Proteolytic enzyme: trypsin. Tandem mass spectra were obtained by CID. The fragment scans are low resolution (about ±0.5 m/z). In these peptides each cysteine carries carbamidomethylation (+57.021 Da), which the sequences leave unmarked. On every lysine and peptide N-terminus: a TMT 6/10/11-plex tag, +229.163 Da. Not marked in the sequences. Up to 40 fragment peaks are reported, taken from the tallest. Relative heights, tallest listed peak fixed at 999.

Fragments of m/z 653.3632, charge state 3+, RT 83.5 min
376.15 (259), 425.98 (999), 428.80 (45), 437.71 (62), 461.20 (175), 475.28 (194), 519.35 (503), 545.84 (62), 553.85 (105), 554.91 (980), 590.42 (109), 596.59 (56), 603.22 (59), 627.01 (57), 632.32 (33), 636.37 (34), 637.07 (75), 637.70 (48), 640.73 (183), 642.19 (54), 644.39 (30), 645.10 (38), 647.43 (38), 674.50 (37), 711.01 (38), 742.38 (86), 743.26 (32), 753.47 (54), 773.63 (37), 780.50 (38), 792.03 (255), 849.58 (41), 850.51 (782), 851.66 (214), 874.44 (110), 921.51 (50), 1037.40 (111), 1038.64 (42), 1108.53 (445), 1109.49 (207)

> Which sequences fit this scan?
VM(ox)TPTVYAPYDVK, 99%

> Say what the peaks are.
376.15 y1 | 425.98 y5 2+ | 428.80 b6-H2O 2+ | 437.71 b6 2+ | 461.20 y6 2+ | 475.28 y2 | 519.35 b7 2+ | 545.84 b8-H2O 2+ | 554.91 b8 2+ | 590.42 y3 | 603.22 b9 2+ | 647.43 prec-H2O 3+ | 674.50 b4 | 742.38 b11 2+ or y11 2+ | 753.47 y4 | 792.03 b12 2+ | 850.51 y5 | 851.66 y5 iso1 | 874.44 b6 | 921.51 y6 | 1037.40 b7 | 1108.53 b8 | 1109.49 b8 iso1

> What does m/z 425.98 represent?
The ion observed at m/z 425.98 is y5 2+. It represents the last 5 residues (PYDVK), charge 2+.

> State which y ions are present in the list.
y1, y2, y3, y4, y5 and y6.

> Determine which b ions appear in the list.
b4, b6, b7, b8, b9 and b12.